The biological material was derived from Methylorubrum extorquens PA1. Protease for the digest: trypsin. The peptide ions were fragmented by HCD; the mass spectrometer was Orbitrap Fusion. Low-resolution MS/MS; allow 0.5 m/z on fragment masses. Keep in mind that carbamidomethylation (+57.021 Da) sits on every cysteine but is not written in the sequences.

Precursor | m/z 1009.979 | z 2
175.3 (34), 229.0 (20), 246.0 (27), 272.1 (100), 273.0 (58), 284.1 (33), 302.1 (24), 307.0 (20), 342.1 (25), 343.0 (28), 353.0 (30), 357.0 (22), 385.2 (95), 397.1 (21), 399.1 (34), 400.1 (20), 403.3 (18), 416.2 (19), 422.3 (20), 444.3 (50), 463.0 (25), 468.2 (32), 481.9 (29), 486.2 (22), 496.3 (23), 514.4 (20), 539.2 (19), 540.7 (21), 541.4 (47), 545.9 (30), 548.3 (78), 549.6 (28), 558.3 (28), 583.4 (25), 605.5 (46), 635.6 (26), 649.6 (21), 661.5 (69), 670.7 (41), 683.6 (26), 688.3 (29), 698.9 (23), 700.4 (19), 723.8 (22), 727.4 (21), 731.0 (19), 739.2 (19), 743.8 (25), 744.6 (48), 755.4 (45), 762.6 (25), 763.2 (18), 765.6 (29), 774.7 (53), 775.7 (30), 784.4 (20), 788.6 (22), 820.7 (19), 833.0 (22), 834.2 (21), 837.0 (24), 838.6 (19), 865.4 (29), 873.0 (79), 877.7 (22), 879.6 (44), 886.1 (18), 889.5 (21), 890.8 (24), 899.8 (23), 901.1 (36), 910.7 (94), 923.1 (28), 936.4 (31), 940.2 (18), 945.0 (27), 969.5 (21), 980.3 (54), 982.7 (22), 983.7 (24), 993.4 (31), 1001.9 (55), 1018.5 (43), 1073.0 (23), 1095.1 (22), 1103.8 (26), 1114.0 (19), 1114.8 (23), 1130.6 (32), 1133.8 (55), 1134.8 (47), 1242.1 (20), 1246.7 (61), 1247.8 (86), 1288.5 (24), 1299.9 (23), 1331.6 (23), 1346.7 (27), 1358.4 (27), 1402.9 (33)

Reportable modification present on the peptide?
No, nothing to report.

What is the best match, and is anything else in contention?
MSGPEDGVNDGADIIYLPR
Probability: 0.99
Competing matches: none

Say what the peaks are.
175.3 [y1]; 272.1 [y2]; 385.2 [y3]; 548.3 [y4]; 661.5 [y5]; 774.7 [y6]; 889.5 [y7]; 1246.7 [y11]; 1402.9 [y13]; 901.1 [y17^2+]; 1130.6 [b12]; 1358.4 [b14]; 755.4 [b8-18]; 775.7 [y6 iso1]

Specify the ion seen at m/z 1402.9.
The identity of the m/z 1402.9 peak is y13: the last 13 residues (GVNDGADIIYLPR), charge 1+.

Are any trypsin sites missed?
Zero missed sites.

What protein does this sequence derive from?
DUF58 domain-containing protein (TK0001_1310, A0A2N9AKY3), residues 1 to 19 (shared; other genes: 1).

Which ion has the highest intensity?
The signal at m/z 272.1 is annotated y2: the last 2 residues (PR), charge 1+.